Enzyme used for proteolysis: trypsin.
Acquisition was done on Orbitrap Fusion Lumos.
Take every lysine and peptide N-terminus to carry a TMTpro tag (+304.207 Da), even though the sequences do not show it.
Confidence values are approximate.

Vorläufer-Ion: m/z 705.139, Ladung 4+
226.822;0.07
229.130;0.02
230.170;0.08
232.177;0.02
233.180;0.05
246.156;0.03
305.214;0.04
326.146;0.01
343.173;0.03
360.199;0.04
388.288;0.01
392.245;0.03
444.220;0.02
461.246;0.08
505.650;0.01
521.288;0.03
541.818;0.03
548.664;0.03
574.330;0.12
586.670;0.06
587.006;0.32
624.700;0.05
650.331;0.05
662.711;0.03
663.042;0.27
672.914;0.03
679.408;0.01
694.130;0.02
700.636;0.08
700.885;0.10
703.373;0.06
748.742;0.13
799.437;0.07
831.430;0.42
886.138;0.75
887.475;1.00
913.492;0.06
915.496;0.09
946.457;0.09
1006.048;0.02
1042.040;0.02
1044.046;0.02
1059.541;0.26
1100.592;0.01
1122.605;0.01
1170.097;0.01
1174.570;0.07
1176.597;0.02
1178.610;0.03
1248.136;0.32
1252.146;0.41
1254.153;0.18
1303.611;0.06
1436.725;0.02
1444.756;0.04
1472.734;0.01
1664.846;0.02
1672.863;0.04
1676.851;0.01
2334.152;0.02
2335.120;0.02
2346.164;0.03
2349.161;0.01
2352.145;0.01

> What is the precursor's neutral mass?
2816.527 Da, where the mass equals 4 times (m/z − 1.00728).

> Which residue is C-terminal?
It is arginine (R).

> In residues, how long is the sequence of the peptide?
16 amino acid residues.

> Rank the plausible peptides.
SEEKKEDIDQEITNAR - secure, 99%

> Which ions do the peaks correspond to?
229.13 y2-NH3, 246.16 y2, 305.21 intact tag, 343.17 y3-NH3, 360.20 y3, 392.25 b1, 444.22 y4-NH3, 461.25 y4, 505.65 b5³⁺, 521.29 b2, 541.82 b4²⁺, 548.66 b6³⁺, 574.33 y5, 587.01 b7³⁺, 624.70 b8³⁺, 650.33 b3, 663.04 b9³⁺, 700.64 precursor-H2O⁴⁺, 700.89 precursor-NH3⁴⁺, 703.37 y6, 748.74 b11³⁺, 831.43 y7, 946.46 y8, 1059.54 y9, 1122.61 b11²⁺, 1174.57 y10, 1303.61 y11

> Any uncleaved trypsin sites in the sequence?
Missed cleavages: 2; C-terminal to K4 and K5.

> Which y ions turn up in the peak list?
y2, y3, y4, y5, y6, y7, y8, y9, y10 and y11.